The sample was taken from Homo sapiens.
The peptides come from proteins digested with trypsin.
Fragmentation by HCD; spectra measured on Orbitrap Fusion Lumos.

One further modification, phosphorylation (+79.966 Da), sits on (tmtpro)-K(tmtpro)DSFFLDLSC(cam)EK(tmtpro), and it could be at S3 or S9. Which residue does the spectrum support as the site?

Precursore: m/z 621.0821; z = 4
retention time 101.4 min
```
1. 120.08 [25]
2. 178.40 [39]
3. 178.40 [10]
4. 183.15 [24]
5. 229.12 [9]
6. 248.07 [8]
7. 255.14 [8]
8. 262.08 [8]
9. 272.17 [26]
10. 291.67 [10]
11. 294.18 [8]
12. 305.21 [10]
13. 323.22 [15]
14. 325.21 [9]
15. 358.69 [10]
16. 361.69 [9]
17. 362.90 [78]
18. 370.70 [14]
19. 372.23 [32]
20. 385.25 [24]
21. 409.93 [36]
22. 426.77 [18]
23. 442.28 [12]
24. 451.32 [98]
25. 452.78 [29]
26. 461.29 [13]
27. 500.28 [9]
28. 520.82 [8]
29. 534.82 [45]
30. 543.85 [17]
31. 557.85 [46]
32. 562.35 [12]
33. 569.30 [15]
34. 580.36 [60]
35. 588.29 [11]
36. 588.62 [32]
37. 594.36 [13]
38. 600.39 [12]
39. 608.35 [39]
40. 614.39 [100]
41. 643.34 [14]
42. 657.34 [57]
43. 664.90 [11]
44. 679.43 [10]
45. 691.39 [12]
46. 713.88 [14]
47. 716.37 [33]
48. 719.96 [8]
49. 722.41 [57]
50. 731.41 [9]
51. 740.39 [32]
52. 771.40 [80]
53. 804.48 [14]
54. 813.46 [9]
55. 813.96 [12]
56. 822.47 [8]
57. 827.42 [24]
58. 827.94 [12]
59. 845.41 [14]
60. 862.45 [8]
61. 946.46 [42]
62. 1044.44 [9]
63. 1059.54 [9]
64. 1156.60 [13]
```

Site = S3; peptide = (tmtpro)-K(tmtpro)DS(ph)FFLDLSC(cam)EK(tmtpro). Putting the modification on S3 matches b5++ at 657.34, b7++ at 771.40 and y4+ at 827.42; putting it on S9 does not.

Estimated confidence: very likely, 90%
Peaks accounted for: 451.32 -> y1+ | 771.40 -> b7++ | 580.36 -> y2+ | 722.41 -> b7-H3PO4++ | 657.34 -> b5++ | 534.82 -> b4-H3PO4++ | 608.35 -> b5-H3PO4++ | 740.39 -> y3+ | 120.08 -> imm F | 827.42 -> y4+ | 426.77 -> b2++ | 370.70 -> y3++ | 713.88 -> b6++ | 461.29 -> b3-H3PO4++ | 827.94 -> b8++ | 562.35 -> y2-H2O+ | 664.90 -> b6-H3PO4++ | 305.21 -> whole tag | 229.12 -> LD internal | 361.69 -> y3-H2O++ | 862.45 -> b9-H2O++ | 822.47 -> b9-H3PO4++ | 248.07 -> SC(cam) internal